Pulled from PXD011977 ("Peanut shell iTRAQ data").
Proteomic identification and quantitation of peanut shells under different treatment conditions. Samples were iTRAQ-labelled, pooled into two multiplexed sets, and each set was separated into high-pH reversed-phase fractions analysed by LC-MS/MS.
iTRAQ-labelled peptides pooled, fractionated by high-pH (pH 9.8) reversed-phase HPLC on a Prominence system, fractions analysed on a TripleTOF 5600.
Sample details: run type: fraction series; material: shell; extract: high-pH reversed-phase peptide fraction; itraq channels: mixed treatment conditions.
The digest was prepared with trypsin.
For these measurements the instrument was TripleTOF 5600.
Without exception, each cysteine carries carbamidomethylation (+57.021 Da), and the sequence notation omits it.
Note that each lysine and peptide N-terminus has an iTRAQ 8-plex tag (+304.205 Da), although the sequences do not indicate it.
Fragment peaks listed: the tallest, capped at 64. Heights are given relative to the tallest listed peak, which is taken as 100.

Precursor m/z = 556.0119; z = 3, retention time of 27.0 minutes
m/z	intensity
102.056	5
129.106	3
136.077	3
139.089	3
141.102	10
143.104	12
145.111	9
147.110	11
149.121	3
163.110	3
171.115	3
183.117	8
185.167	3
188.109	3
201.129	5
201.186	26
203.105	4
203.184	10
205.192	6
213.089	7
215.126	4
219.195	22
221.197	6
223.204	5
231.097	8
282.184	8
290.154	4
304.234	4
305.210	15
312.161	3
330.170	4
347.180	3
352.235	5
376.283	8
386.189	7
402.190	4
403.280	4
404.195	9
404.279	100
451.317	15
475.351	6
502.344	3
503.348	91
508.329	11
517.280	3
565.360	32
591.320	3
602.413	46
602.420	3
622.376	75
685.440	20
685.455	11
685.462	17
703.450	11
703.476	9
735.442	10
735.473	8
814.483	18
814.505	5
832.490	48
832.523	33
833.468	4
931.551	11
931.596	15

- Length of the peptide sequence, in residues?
  11 residues long.

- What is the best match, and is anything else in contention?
  VVVTEVLGGGK (confidence 99%)

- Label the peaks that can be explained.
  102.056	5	Imm-E
129.106	3	?
136.077	3	?
139.089	3	?
141.102	10	?
143.104	12	?
145.111	9	?
147.110	11	?
149.121	3	?
163.110	3	?
171.115	3	?
183.117	8	?
185.167	3	?
188.109	3	?
201.129	5	?
201.186	26	?
203.105	4	?
203.184	10	?
205.192	6	?
213.089	7	internal TE-H2O
215.126	4	?
219.195	22	?
221.197	6	?
223.204	5	?
231.097	8	internal TE
282.184	8	?
290.154	4	?
304.234	4	?
305.210	15	tag ion
312.161	3	?
330.170	4	?
347.180	3	?
352.235	5	?
376.283	8	a1
386.189	7	?
402.190	4	?
403.280	4	?
404.195	9	?
404.279	100	b1
451.317	15	y1
475.351	6	a2
502.344	3	?
503.348	91	b2
508.329	11	?
517.280	3	?
565.360	32	y3
591.320	3	?
602.413	46	?
602.420	3	b3
622.376	75	y4
685.440	20	?
685.455	11	b4-H2O
685.462	17	?
703.450	11	?
703.476	9	b4
735.442	10	?
735.473	8	y5
814.483	18	?
814.505	5	b5-H2O
832.490	48	?
832.523	33	b5
833.468	4	?
931.551	11	?
931.596	15	?

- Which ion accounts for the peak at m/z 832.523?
  The peak at m/z 832.523 is b5: the first 5 residues (VVVTE), charge 1+.

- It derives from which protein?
  Ribonuclease (Ahy_B03g063846, A0A444ZY78), residues 731 to 741 (shared; other genes: 1).

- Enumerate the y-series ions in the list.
  y1, y3, y4 and y5.

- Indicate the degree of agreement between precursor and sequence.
  Calc. m/z 556.0168, error -8.8 ppm.